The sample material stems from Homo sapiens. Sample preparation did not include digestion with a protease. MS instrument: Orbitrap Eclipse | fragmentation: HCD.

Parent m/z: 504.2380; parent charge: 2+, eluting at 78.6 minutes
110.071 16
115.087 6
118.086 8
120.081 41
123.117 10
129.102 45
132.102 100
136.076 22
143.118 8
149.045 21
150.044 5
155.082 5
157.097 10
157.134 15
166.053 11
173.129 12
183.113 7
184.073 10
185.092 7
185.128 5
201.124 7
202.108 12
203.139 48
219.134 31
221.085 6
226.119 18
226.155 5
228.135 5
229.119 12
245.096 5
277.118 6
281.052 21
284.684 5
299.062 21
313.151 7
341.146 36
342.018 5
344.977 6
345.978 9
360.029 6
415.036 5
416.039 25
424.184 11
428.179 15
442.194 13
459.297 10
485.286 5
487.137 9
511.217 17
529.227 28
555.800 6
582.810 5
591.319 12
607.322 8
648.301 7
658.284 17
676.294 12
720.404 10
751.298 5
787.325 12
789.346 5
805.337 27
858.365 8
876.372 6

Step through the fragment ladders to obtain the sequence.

With m/z 504.2380 and charge 2+, the precursor has a neutral mass of 1006.461 Da.

For the b series, read from the N-terminus and start from a proton (1.007):
b2 185.092: +184.085 = possibly P + S
b3 313.151: +128.059 = Q
b4 428.179: +115.028 = D
b5 529.227: +101.048 = T
b6 676.294: +147.067 = F
b7 805.337: +129.043 = E
b8 876.372: +71.035 = A
End of the b ladder to MH+ - H2O: 113.09 = L/I

Combined: {184.085}QDTFEAL. These steps give only the mass of each gap. I and L are not distinguished.

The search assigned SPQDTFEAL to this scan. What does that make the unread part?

Gap 184.085 -> SP (184.085)
Peptide mass: 1006.461 Da (calculated).

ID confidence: 0.99
Fragment annotation: y1 (132.102), y2 (203.139), b2 (185.092), b3 (313.151), b4 (428.179), b5 (529.227), b6 (676.294), b7 (805.337), b8 (876.372), y2-H2O (185.128), b5-H2O (511.217), b6-H2O (658.284), b7-H2O (787.325), b8-H2O (858.365), a2 (157.097), a6 (648.301), internal-PQD (341.146), internal-PQDT (442.194), immonium F (120.081)